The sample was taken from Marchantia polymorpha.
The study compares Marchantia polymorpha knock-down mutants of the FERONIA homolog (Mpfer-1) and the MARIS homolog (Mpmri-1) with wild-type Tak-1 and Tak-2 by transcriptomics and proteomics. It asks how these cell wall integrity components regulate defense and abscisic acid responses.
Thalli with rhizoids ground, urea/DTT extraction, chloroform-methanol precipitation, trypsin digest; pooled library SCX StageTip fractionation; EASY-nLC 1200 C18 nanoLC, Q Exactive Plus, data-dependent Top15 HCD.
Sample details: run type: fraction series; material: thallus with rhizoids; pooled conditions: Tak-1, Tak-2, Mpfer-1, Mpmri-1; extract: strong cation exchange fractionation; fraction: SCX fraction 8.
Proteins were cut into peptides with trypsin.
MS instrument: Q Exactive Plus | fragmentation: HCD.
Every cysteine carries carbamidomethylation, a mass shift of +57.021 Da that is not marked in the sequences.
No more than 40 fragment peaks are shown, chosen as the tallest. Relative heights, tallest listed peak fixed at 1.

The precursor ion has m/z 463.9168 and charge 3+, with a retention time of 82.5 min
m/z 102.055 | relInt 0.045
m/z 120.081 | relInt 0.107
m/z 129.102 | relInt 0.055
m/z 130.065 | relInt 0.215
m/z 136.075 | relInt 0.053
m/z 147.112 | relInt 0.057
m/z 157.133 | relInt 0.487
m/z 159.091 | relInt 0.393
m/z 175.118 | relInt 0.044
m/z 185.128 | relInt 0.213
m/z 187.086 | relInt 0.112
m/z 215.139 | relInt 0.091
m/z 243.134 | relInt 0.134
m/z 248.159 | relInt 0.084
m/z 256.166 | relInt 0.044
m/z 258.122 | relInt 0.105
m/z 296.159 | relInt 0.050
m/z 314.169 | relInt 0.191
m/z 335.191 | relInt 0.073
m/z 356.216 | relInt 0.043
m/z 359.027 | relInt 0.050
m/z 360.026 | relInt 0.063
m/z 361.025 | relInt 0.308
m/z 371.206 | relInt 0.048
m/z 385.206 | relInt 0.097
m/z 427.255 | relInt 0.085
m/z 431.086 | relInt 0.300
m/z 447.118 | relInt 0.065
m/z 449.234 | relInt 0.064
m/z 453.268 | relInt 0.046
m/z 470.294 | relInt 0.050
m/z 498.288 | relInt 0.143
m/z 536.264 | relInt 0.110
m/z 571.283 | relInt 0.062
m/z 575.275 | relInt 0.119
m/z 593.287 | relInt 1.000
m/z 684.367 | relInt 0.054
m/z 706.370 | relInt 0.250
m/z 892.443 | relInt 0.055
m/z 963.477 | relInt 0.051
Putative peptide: ALELAWLGSNSTK
Confidence: 99%
Next best: none close
Elemental formula: C62H100N16O20; Theoretical neutral mass: 1388.7300 Da; Share of listed intensity explained: 72%; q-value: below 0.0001; From protein: Uncharacterized protein (AXG93_399s1250, A0A176WL04); Protein positions: 1508-1520; Protein's organism: Marchantia polymorpha; Residues the ladder does not order: A1-L2
Ions assigned:
  147.112 y1
  248.159 y2
  335.191 y3
  449.234 y4
  536.264 y5
  593.287 y6
  706.370 y7
  892.443 y8
  963.477 y9
  185.128 b2
  314.169 b3
  427.255 b4
  498.288 b5
  684.367 b6
  129.102 y1-H2O
  575.275 y6-H2O
  296.159 b3-H2O
  157.133 a2
  470.294 a5
  215.139 internal LE-CO
  243.134 internal LE
  258.122 internal AW
  356.216 internal LEL
  371.206 internal LAW
  102.055 E immonium
  159.091 W immonium